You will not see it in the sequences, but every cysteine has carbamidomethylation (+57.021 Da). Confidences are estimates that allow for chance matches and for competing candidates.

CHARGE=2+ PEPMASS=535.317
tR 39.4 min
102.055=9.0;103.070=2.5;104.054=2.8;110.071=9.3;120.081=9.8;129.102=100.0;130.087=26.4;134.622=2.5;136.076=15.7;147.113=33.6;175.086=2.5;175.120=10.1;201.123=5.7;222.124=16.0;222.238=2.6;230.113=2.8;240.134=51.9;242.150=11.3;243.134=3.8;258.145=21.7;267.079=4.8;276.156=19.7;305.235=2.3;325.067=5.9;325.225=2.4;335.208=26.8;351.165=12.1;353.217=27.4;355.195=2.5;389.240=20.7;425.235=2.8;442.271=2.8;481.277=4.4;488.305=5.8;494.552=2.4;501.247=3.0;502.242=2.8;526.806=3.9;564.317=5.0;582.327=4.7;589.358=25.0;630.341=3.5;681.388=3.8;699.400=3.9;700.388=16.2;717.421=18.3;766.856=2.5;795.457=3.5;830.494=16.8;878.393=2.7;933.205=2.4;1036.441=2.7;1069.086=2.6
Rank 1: [-17.0265]-QKLQTVLEK (0.99)
Backbone bonds with an ion: 7 of 8
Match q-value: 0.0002
From protein: Alpha-parvin (PARVA, Q9NVD7)
Location: 155-163
Annotation: 102.055: immonium E; 129.102: y1-H2O; 130.087: y1-NH3; 147.113: y1; 201.123: TV internal; 222.124: b2-H2O; 230.113: QT internal; 240.134: b2; 242.150: LQ internal; 243.134: LE internal; 258.145: y2-H2O; 276.156: y2; 325.225: a3; 335.208: b3-H2O; 353.217: b3; 389.240: y3; 481.277: b4; 488.305: y4; 526.806: precursor-NH3++; 564.317: b5-H2O; 582.327: b5; 589.358: y5; 681.388: b6; 699.400: y6-H2O; 700.388: y6-NH3; 717.421: y6; 830.494: y7

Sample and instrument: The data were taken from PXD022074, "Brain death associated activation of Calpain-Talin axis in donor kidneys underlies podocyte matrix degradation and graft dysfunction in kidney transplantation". The material is from Homo sapiens. Conditions of this sample: run type: fraction series; material: kidney cortex biopsy, pooled; fraction: gel slice 15. The sample was digested using trypsin. Analysis was carried out on Q Exactive HF.